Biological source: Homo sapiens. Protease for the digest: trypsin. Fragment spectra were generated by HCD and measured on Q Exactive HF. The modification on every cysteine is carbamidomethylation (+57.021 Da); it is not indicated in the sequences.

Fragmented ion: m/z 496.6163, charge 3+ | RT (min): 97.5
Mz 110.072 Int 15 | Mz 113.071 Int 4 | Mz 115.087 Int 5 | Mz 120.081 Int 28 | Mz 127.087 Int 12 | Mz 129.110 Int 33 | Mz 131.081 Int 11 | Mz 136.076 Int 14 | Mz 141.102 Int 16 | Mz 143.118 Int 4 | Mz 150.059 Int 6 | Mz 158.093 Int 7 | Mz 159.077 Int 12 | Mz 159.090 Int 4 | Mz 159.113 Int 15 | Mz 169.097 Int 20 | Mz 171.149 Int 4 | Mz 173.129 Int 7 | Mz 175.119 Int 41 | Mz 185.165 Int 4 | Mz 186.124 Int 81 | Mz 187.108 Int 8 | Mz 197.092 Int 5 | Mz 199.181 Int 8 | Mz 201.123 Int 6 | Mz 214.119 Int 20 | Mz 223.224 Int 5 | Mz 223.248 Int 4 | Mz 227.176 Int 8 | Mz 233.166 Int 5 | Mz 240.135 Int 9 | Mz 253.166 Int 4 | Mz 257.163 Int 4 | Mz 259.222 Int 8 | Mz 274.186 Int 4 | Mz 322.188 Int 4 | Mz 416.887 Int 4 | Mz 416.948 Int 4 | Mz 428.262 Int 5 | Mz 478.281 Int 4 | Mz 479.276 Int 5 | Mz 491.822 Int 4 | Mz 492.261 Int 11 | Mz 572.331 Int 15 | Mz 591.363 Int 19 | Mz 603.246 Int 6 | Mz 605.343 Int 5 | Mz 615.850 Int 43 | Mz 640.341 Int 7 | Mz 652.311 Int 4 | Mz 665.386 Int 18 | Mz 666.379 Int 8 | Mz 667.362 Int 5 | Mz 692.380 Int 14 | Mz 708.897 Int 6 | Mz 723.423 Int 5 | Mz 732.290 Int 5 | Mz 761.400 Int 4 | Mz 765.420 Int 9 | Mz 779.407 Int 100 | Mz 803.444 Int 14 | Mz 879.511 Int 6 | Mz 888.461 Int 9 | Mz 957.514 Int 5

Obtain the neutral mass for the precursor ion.
Neutral mass = 3 × (m/z − 1.00728) = 1486.827 Da.

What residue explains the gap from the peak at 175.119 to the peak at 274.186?
The residue matching the gap of 99.067 is valine (V), residue mass 99.068.

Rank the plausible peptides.
ASVSALRPDLGFVR (prob. 99%)

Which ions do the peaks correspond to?
120.081 imm F; 131.081 a(2); 158.093 y(1)-17; 159.077 b(2); 175.119 y(1); 240.135 b(3)-18; 257.163 y(2)-17; 274.186 y(2); 428.262 internal SALR; 478.281 y(4); 572.331 y(10)^2+; 591.363 y(5); 615.850 y(11)^2+; 665.386 y(12)^2+; 708.897 y(13)^2+; 765.420 b(8)-17; 803.444 y(7)

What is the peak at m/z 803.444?
m/z 803.444 is identified as y(7), representing the last 7 residues (PDLGFVR), charge 1+.